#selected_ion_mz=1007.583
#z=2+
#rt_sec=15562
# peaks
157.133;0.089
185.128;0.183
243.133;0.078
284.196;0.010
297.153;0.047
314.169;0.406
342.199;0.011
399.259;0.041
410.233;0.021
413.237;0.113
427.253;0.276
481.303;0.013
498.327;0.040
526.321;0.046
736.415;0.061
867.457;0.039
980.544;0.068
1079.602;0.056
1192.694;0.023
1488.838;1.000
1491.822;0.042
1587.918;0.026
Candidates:
1. ALELVPAQLVLMGLMFLR 99%
Calculated monoisotopic mass: 2013.1519 Da | Cleavages seen: 9 of 17 | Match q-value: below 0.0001 | Source protein: UPF0502 protein PP_2442 (PP_2442, Q88K50) | Residues: 93-110 | Order not shown by the fragments: A1-L2, P6-Q8, G13-R18
Marked peaks: 1488.84 = y(13), 314.17 = b(3), 427.25 = b(4), 185.13 = b(2), 157.13 = a(2), 243.13 = internal LE, 980.54 = y(8), 736.42 = y(6), 1079.60 = y(9), 297.15 = internal PAQ, 526.32 = b(5), 399.26 = a(4), 498.33 = a(5), 867.46 = y(7), 1587.92 = y(14), 1192.69 = y(10), 342.20 = internal ELV

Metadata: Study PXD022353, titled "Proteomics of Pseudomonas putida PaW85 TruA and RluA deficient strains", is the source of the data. Organism: Pseudomonas putida KT2440. Sample details: strain: PaW85 (KT2440 isogenic); material: whole cells; genotype: wild type; medium: M9 glucose + casamino acids; time: mid-log phase. Enzymatic digestion was performed using trypsin. Mass spectrometer used: LTQ Orbitrap XL.